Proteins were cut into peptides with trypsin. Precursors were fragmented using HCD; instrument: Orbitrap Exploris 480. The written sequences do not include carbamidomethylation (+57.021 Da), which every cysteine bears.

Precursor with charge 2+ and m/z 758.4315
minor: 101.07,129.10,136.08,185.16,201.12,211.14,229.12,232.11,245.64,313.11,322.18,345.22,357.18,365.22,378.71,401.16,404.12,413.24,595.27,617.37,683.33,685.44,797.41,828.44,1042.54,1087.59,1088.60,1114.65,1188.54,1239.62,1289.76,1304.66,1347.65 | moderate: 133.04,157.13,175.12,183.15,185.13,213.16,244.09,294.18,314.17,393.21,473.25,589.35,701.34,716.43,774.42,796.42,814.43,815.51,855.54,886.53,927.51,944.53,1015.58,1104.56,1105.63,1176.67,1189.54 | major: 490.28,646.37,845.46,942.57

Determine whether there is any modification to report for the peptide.
No modification to report.

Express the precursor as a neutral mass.
The neutral mass is 1514.848 Da, from (m/z − 1.00728) × 2.

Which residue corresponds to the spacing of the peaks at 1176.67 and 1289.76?
The peaks are 113.09 apart, matching leucine or isoleucine (L/I) with residue mass 113.08.

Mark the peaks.
* 942.57 = y9
* 1105.63 = y10
* 1176.67 = y11
* 393.21 = b4-H2O
* 855.54 = y8
* 175.12 = y1
* 685.44 = y6
* 322.18 = b3-H2O
* 345.22 = y3
* 1088.60 = y10-NH3
* 136.08 = immonium Y
* 1289.76 = y12

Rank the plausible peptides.
EPIAYSGINIIGLR (confidence 0.99)
Another precursor seems to contribute: LAEVSNSIIDQCVAQGVPFAR (3+), giving b2 185.13, b3 314.17, b4 413.24, y4 490.28, y5 589.35, y6 646.37, b7 701.34, y7 774.42, b8 814.43, y8 845.46, b9 927.51, y9 944.53, b10 1042.54, y10 1104.56, y12 1347.65